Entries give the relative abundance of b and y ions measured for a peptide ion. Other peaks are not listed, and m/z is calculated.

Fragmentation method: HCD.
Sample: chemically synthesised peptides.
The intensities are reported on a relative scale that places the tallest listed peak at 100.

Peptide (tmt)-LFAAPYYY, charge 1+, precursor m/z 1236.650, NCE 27
[343.254] 7 <b1>
[345.145] 2 <y2>
[490.323] 13 <b2>
[561.360] 35 <b3>
[605.261] 8 <y4>
[632.397] 100 <b4>
[676.298] 3 <y5>
[729.450] 3 <b5>
[892.513] 15 <b6>
[894.403] 1 <y7>
[1055.576] 19 <b7>

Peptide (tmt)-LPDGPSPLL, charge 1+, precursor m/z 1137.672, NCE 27
[342.239] 4 <y3>
[343.254] 23 <b1>
[440.307] 2 <b2>
[526.324] 1 <y5>
[555.334] 65 <b3>
[583.345] 3 <y6>
[612.355] 6 <b4>
[709.408] 1 <b5>
[795.425] 34 <y8>
[796.440] 100 <b6>
[1006.577] 2 <b8>

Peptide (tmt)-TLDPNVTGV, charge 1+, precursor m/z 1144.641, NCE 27
[331.218] 4 <b1>
[444.302] 8 <b2>
[559.329] 100 <b3>
[586.320] 7 <y6>
[656.382] 1 <b4>
[701.346] 1 <y7>
[770.425] 8 <b5>
[869.493] 19 <b6>
[970.541] 11 <b7>
[1027.562] 4 <b8>

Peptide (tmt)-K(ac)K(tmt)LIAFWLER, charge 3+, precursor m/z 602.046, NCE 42
[175.119] 100 <y1>
[304.162] 7 <y2>
[379.270] 24 <b2^2>
[400.276] 22 <b1>
[417.246] 7 <y3>
[435.812] 37 <b3^2>
[492.355] 45 <b4^2>
[527.873] 89 <b5^2>
[601.407] 89 <b6^2>
[603.325] 12 <y4>
[694.447] 19 <b7^2>
[702.932] 15 <y9^2>
[750.393] 15 <y5>
[750.989] 8 <b8^2>
[821.430] 28 <y6>
[934.515] 14 <y7>
[1047.599] 17 <y8>
[1201.807] 4 <b6>

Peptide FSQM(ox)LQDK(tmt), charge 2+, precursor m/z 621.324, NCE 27
[235.108] 5 <b2>
[363.166] 9 <b3>
[366.726] 4 <y4^2>
[376.276] 38 <y1>
[440.244] 8 <y5^2>
[491.303] 71 <y2>
[504.273] 42 <y6^2>
[510.202] 35 <b4>
[547.789] 19 <y7^2>
[619.361] 100 <y3>
[623.286] 20 <b5>
[732.445] 61 <y4>
[751.344] 8 <b6>
[866.371] 5 <b7>
[879.481] 30 <y5>